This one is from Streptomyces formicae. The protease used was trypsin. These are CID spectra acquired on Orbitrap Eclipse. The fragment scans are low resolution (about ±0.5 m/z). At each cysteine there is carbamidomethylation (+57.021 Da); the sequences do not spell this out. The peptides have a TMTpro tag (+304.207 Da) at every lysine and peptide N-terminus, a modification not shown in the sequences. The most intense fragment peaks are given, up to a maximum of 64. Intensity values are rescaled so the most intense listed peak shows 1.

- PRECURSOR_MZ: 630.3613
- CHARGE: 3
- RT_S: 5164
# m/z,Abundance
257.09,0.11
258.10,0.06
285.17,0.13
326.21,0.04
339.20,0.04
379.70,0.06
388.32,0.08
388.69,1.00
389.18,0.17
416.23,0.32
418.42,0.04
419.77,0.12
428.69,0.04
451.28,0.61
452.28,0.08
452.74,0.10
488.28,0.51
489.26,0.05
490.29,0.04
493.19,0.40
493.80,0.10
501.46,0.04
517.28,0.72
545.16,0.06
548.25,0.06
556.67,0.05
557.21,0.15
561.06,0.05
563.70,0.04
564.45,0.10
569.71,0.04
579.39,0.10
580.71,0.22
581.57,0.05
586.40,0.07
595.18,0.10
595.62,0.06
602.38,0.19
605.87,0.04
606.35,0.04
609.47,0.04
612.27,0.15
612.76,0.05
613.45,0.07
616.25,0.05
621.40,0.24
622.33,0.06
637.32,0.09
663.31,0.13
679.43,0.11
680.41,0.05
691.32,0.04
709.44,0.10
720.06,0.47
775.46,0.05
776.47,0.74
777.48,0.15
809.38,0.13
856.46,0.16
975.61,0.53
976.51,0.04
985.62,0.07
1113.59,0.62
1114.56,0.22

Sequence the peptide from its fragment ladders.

The precursor appears at m/z 630.3613 with charge 3+; its neutral mass is 1888.062 Da.

Starting from water plus a proton (19.018), the y series reads from the C-terminus:
y1 451.28: +432.26 = K(+304.21)
y2 564.45: +113.17 = L/I
y3 679.43: +114.98 = D
y4 776.47: +97.04 = P
Interval from the last y ion to the full peptide (MH+): 1112.60 = an open gap

b fragments, read from the N-terminus, starting with one proton (1.007):
b? 709.44: +708.43 = an open gap
b? 856.46: +147.02 = F
b? 985.62: +129.16 = E
b? 1113.59: +127.97 = Q

From these steps alone: (708.43 Da)FEQPDLK. Each L may be isoleucine.

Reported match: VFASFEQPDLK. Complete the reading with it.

[TMTpro]-VFAS weighs 708.413, for the gap of 708.43.
Calculated mass 1888.059 Da; observed 1888.062 Da.

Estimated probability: 0.99
Assigned peaks: y_4(2+) = 388.69 | b_5-H2O(2+) = 419.77 | b_5(2+) = 428.69 | y_1 = 451.28 | y_1 13C = 452.28 | y_5(2+) = 452.74 | b_6(2+) = 493.19 | y_6(2+) = 517.28 | b_7-H2O(2+) = 548.25 | b_7(2+) = 557.21 | y_2 = 564.45 | b_8(2+) = 605.87 | b_9(2+) = 663.31 | y_3 = 679.43 | y_3 13C = 680.41 | b_4-H2O = 691.32 | b_4 = 709.44 | b_10(2+) = 720.06 | y_4 = 776.47 | y_4 13C = 777.48 | b_5 = 856.46 | b_6 = 985.62 | b_7 = 1113.59 | b_7 13C = 1114.56